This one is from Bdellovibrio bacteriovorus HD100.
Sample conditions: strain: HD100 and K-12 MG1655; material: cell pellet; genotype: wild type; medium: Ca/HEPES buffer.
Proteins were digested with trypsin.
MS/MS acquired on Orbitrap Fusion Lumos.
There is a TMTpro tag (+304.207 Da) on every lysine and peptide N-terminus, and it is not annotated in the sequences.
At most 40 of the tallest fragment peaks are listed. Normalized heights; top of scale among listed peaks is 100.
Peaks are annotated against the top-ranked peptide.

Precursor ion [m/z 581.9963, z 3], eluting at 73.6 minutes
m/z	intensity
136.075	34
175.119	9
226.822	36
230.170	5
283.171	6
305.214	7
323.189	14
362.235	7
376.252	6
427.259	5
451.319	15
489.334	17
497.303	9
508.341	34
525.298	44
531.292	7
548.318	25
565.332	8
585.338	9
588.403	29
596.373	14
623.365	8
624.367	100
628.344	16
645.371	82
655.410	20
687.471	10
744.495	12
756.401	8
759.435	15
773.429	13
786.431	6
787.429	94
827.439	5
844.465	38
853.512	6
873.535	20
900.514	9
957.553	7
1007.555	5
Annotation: 624.367 (b3); 787.429 (b4); 645.371 (y5); 525.298 (b2); 844.465 (y7); 136.075 (imm. Y); 548.318 (y4); 628.344 (y5-17); 759.435 (a4); 323.189 (y5^2+); 596.373 (a3); 773.429 (y6); 900.514 (b5); 175.119 (y1); 497.303 (a2); 756.401 (y6-17); 531.292 (y4-17); 957.553 (y8); 305.214 (whole tag); 362.235 (b1); 827.439 (y7-17)
Proposed peptides:
* GYVYIAQPPLYR, near certain, 99%
Theoretical neutral mass: 1742.9680 Da
Error: -0.6 ppm
Matched intensity: 69%
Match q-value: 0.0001
From protein: DNA gyrase subunit B (gyrB, Q6MRR8)
Position in protein: 529-540
Species: Bdellovibrio bacteriovorus
Order taken from the database: P9-Y11